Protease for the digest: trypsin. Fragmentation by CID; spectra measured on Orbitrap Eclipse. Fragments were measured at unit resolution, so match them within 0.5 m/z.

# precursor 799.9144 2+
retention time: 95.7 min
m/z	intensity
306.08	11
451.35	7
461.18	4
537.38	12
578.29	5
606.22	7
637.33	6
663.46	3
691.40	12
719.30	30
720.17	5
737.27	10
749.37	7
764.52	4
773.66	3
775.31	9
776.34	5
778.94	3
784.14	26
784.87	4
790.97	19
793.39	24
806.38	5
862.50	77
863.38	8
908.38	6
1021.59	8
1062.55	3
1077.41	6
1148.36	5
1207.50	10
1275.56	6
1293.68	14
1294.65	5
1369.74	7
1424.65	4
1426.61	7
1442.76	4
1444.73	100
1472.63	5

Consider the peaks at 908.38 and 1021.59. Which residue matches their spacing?
Observed difference: 113.21. Matching residue: leucine or isoleucine (L/I). Residue mass: 113.08.

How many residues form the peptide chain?
The peptide has 11 residues.

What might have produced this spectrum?
(tmtpro)-SWIDTGLSEMR
P(correct): 99%

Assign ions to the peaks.
y2+ = 306.08; y7+ = 793.39; y8+ = 908.38; y9+ = 1021.59; y10+ = 1207.50; b2+ = 578.29; b3+ = 691.40; b4+ = 806.38; b9+ = 1293.68; b10+ = 1424.65; y7-H2O+ = 775.31; b9-H2O+ = 1275.56; a3+ = 663.46; prec-H2O++ = 790.97; b9+ 13C = 1294.65

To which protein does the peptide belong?
Alpha-crystallin B chain (Cryab, P23927), residues 59 to 69.

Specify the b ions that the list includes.
b2, b3, b4, b9 and b10.

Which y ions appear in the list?
y2, y7, y8, y9 and y10.

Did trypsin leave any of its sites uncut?
It has none.